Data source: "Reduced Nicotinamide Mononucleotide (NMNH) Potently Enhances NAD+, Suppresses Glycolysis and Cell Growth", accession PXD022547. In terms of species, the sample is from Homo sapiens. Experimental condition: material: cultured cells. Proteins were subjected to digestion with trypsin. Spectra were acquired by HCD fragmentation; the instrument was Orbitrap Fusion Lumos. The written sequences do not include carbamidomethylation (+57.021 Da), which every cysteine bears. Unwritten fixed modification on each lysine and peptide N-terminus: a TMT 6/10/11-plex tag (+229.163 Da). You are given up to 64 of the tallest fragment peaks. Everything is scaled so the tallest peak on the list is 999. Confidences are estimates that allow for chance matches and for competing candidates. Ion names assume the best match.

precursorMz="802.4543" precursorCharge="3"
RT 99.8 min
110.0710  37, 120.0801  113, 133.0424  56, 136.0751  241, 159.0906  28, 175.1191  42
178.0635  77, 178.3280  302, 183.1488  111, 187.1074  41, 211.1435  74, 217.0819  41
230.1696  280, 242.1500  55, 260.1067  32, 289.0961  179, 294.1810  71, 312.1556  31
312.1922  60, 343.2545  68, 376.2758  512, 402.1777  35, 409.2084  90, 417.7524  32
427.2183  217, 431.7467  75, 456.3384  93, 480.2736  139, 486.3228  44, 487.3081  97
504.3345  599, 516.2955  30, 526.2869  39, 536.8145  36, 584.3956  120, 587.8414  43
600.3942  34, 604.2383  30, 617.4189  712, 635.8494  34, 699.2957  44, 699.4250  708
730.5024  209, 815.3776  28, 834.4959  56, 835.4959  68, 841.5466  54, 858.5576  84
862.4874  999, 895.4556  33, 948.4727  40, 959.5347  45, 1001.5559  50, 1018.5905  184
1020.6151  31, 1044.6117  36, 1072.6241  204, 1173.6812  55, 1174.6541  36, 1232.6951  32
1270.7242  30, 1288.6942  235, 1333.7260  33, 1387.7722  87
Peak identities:
mz,ion
862.4874,b5+
617.4189,y3+
699.4250,b4+
504.3345,y2+
376.2758,y1+
230.1696,intact tag
136.0751,imm(Y)
1288.6942,b9+
427.2183,int PITD
730.5024,y4+
1072.6241,b7+
1018.5905,y6+
289.0961,int CQ
584.3956,b3+
183.1488,int PI-CO
487.3081,y2-NH3+
456.3384,b2+
1387.7722,b10+
858.5576,y5+
211.1435,int PI
294.1810,int PIT-H2O
343.2545,b1+
312.1922,int PIT
133.0424,imm(C(cam))
834.4959,a5+
242.1500,int LQ
1173.6812,b8+
1001.5559,y6-NH3+
959.5347,b6+
486.3228,y2-H2O+
217.0819,int TD
526.2869,int PITDV
402.1777,int CQI
600.3942,y3-NH3+
1333.7260,y9+
1232.6951,y8+
260.1067,int VC
Call: LLQDYPITDVCQILQK (0.99)
Modified residues: only the fixed ones; Molecular formula: C103[13C]8H183N23[15N]2O31S; Calculated mass: 2404.3442 Da; Precursor error: -1.3 ppm; Backbone bonds with an ion: 15 of 15; Protein match: TBC1 domain family member 13 (TBC1D13, Q9NVG8); Taxon: Homo sapiens; Observed mass: 2404.341 Da